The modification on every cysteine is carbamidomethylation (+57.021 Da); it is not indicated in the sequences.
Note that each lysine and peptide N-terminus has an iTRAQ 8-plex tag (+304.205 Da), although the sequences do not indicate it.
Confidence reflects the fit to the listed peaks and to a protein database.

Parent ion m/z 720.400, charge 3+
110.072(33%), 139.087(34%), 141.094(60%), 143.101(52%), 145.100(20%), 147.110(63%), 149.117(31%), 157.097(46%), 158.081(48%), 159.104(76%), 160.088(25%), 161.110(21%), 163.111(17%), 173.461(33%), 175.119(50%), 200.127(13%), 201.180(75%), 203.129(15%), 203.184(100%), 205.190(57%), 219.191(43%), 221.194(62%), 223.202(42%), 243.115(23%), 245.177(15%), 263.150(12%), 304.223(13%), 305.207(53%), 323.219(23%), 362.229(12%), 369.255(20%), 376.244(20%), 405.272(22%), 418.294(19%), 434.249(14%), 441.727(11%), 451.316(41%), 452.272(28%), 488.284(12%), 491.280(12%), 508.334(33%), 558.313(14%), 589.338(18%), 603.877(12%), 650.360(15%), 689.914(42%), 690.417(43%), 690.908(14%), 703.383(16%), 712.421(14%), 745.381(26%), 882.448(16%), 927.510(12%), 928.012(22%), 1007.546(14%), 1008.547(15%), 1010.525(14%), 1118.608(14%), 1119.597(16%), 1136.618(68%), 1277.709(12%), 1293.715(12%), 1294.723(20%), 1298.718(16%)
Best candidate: KVGGQAGAHGAEALER - 70%; else another sequence or form - 30%
Marked peaks: immonium H at 110.072, y1 at 175.119, b1++ at 369.255, y8++ at 441.727, y4 at 488.284, b7++ at 603.877, y7 at 745.381, y8 at 882.448

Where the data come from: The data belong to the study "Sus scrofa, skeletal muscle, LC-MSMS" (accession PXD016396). Origin (species): Sus scrofa domesticus. Sample conditions: run type: fraction series; strain: Duroc x Landrace x Large White crossbred; material: longissimus dorsi skeletal muscle; multiplexed diets: control (1.31% lysine), lysine deficiency (0.83% lysine), lysine rescue, pooled reference; fraction: 10. Digestion was done with trypsin. Acquired on Orbitrap Fusion with HCD.